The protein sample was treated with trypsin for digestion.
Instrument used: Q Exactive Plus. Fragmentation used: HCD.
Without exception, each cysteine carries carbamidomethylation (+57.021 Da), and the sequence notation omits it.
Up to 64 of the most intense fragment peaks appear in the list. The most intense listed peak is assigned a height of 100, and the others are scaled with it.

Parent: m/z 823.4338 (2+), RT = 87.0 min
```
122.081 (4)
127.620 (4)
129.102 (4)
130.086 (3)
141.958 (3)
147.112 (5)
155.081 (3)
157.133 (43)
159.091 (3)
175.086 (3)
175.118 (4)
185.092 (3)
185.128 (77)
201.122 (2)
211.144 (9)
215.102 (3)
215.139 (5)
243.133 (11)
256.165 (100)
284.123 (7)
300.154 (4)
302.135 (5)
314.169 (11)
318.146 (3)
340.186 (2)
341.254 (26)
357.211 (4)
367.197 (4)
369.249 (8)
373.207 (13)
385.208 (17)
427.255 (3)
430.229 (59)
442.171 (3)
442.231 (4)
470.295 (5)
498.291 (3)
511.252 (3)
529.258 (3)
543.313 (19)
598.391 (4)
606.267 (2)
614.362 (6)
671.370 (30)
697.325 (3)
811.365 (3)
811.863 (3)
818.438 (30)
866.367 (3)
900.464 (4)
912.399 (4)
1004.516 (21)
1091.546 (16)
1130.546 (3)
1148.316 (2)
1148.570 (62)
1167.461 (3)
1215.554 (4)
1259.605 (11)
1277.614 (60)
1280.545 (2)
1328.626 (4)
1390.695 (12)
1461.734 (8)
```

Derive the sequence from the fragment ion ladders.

From precursor m/z 823.4338 and charge 2+, the neutral mass comes to 1644.853 Da.

y ions: C-terminus first, starting mass water plus a proton (19.018):
y1 147.112: +128.094 = K
y3 373.207: +226.095 = a gap that may be E + P (this step gives no order)
y4 430.229: +57.022 = G
y5 543.313: +113.084 = L/I
y 671.370: +128.057 = a gap that may be Q, or A + G (this step gives no order)
y 818.438: +147.068 = F
y 1004.516: +186.078 = W
y 1091.546: +87.030 = S
y 1148.570: +57.024 = G
y 1277.614: +129.044 = E
y 1390.695: +113.081 = L/I
y 1461.734: +71.039 = A
From the last y ion up to MH+: 184.13 = a gap that may be A + L/I (this step gives no order)

The b series goes from the N-terminus, and its starting value is a proton (1.007):
b2 185.128: +184.121 = a gap that may be A + L/I (this step gives no order)
b3 256.165: +71.037 = A
b4 369.249: +113.084 = L/I
b5 498.291: +129.042 = E

Combined: (184.121 Da)ALEGSWF(128.057 Da)LG(226.095 Da)K. These steps give only the mass of each gap. Each L may be isoleucine.

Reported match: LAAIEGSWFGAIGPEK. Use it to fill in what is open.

LA accounts for the 184.121 gap (calc. 184.121).
GA accounts for the 128.057 gap (calc. 128.059).
PE accounts for the 226.095 gap (calc. 226.095).
Its calculated mass is 1644.851 Da, and the precursor gives 1644.853.

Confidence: 99%
Peak assignments: y(1) at 147.112 | y(3) at 373.207 | y(4) at 430.229 | y(5) at 543.313 | y(7) at 671.370 | y(8) at 818.438 | y(9) at 1004.516 | y(10) at 1091.546 | y(11) at 1148.570 | y(12) at 1277.614 | y(13) at 1390.695 | y(14) at 1461.734 | b(2) at 185.128 | b(3) at 256.165 | b(4) at 369.249 | b(5) at 498.291 | y(1)-H2O at 129.102 | y(1)-NH3 at 130.086 | y(12)-H2O at 1259.605 | a(2) at 157.133 | a(4) at 341.254 | a(5) at 470.295 | GP internal at 155.081 | IE-CO internal at 215.139 | IE internal at 243.133 | GPE internal at 284.123 | IEG internal at 300.154 | AIE internal at 314.169 | AAIE internal at 385.208 | Imm-W at 159.091